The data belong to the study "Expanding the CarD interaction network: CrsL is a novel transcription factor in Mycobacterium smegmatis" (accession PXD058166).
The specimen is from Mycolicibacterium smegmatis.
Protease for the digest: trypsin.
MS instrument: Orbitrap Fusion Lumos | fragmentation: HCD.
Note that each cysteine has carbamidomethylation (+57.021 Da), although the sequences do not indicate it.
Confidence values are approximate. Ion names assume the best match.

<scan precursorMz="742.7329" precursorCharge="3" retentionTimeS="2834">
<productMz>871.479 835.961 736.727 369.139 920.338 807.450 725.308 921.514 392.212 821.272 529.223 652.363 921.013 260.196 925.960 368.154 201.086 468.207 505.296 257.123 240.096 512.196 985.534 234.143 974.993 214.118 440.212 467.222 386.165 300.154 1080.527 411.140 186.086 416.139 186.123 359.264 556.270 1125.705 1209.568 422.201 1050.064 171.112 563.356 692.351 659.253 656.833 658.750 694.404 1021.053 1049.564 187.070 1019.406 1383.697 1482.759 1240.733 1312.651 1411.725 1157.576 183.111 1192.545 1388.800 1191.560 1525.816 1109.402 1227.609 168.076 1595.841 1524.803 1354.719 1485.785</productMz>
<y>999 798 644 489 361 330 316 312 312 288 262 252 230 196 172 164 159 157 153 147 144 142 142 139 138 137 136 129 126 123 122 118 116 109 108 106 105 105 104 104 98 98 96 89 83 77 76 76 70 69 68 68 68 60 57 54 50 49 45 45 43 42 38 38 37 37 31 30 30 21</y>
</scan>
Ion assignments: {"871.479": "y17²⁺", "835.961": "y16²⁺", "736.727": "precursor-H2O³⁺", "369.139": "b4-NH3", "807.450": "y15²⁺", "921.514": "y18²⁺ M+1", "921.013": "y18²⁺", "260.196": "y2", "368.154": "b4-H2O", "201.086": "int AE", "468.207": "b5-NH3", "257.123": "b3", "240.096": "b3-NH3", "985.534": "y19²⁺", "974.993": "b20-H2O²⁺", "467.222": "b5-H2O", "386.165": "b4", "300.154": "int AEV", "186.086": "b2", "359.264": "y3", "556.270": "b6", "1125.705": "y11", "1050.064": "y21²⁺ M+1", "171.112": "int VA", "563.356": "y11²⁺", "694.404": "y13²⁺", "1021.053": "y20²⁺", "1049.564": "y21²⁺", "187.070": "int DA", "1240.733": "y12", "168.076": "b2-H2O"}
Possible sequences:
1) QGAEVAGPEFDANGRVIGVVLK: 99%
Modified residues: none; Calculated monoisotopic mass: 2225.1804 Da; Precursor error: -1.6 ppm; Cleavages seen: 12 of 21; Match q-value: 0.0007; Protein's organism: Mycolicibacterium smegmatis; Residues whose order the peaks leave open: P8-E9, A12-V19, L21-K22